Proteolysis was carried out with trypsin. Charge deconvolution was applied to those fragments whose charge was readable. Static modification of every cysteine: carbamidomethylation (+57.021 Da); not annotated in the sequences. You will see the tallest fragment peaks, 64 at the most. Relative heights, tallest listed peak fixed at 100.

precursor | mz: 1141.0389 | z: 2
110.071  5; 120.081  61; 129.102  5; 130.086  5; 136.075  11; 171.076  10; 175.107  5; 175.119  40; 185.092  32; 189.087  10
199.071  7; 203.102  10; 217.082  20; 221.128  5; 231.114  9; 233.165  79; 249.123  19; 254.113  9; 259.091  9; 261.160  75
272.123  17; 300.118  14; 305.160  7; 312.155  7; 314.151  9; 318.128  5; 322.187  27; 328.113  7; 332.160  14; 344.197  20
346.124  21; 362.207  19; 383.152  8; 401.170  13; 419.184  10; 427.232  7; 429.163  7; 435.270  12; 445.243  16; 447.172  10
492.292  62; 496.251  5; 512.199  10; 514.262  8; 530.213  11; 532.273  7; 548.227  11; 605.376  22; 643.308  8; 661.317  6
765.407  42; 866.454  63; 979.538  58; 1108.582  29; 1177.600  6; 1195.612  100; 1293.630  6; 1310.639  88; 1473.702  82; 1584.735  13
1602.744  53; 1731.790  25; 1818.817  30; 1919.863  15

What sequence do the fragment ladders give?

In neutral form, the 2+ precursor at m/z 1141.0389 has a mass of 2280.063 Da.

Here is the y series, read from the C-terminus and starting from water plus a proton (19.018):
y1 175.119: +156.101 = R
y2 322.187: +147.068 = F
y3 435.270: +113.083 = L/I
y4 492.292: +57.022 = G
y5 605.376: +113.084 = L/I
y6 765.407: +160.031 = C(+57.02)
y7 866.454: +101.047 = T
y8 979.538: +113.084 = L/I
y9 1108.582: +129.044 = E
y10 1195.612: +87.030 = S
y11 1310.639: +115.027 = D
y12 1473.702: +163.063 = Y
y13 1602.744: +129.042 = E
y14 1731.790: +129.046 = E
y15 1818.817: +87.027 = S
y16 1919.863: +101.046 = T
The last y ion falls 361.21 short of MH+, which corresponds to residues not identified by this step

For the b series, read from the N-terminus and start from a proton (1.007):
b2 261.160: +260.153 = possibly F + L/I
b3 362.207: +101.047 = T

Result: (260.153 Da)TTSEEYDSELTCLGLFR, incomplete where a mass is shown. Any L could be I.

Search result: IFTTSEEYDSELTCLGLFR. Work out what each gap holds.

260.153 = IF (calculated 260.152)
Whole peptide: calculated 2280.062 Da, measured 2280.063.

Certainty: firm
Marked peaks:
Imm-F: 120.081
Imm-Y: 136.075
internal TS-H2O: 171.076
internal TT-CO: 175.107
y1: 175.119
internal TT-H2O: 185.092
internal TS: 189.087
internal SE-H2O: 199.071
internal TT: 203.102
internal SE: 217.082
internal FT-CO: 221.128
internal FT-H2O: 231.114
a2: 233.165
internal FT: 249.123
internal EE: 259.091
b2: 261.160
internal TSE-H2O: 300.118
y2-NH3: 305.160
internal TSE: 318.128
y2: 322.187
internal SEE-H2O: 328.113
b3-H2O: 344.197
internal SEE: 346.124
b3: 362.207
y3: 435.270
b4-H2O: 445.243
internal TSEE: 447.172
y4: 492.292
b5-H2O: 532.273
y5: 605.376
b6-H2O: 661.317
y6: 765.407
y7: 866.454
y8: 979.538
y9: 1108.582
y10-H2O: 1177.600
y10: 1195.612
y11: 1310.639
y12: 1473.702
y13-H2O: 1584.735
y13: 1602.744
y14: 1731.790
y15: 1818.817
y16: 1919.863